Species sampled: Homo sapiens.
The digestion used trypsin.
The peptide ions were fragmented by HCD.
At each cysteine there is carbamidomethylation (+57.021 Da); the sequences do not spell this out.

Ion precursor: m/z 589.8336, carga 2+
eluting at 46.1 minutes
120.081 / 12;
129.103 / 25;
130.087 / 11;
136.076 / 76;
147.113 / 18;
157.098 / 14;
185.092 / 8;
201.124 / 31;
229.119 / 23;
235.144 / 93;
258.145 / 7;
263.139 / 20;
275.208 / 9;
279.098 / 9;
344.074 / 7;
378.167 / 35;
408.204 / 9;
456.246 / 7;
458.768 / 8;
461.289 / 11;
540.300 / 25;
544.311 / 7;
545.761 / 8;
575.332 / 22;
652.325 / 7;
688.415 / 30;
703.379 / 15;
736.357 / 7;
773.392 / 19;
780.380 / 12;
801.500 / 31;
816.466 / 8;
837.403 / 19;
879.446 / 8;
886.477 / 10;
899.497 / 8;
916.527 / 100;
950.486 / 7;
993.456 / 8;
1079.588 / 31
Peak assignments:
147.113  y1 +K
275.208  y2 +K
461.289  y3 +W
575.332  y4 +N
688.415  y5 +L
801.500  y6 +L
916.527  y7 +D
458.768  y7^2+
1079.588  y8 +Y
540.300  y8^2+
263.139  b2 +VY
378.167  b3 +D
129.103  y1-H2O
130.087  y1-NH3
899.497  y7-NH3
235.144  a2
201.124  internal DL-CO
229.119  internal DL
279.098  internal YD
456.246  internal DLLN
136.076  Imm-Y
Proposed peptide: VYDLLNWKK
P(correct): 99%
Competing matches: none in contention
Formula: C57H87N13O14 | Theoretical neutral mass: 1177.6495 Da | Bond coverage: 8 of 8 | Observed mass: 1177.653 Da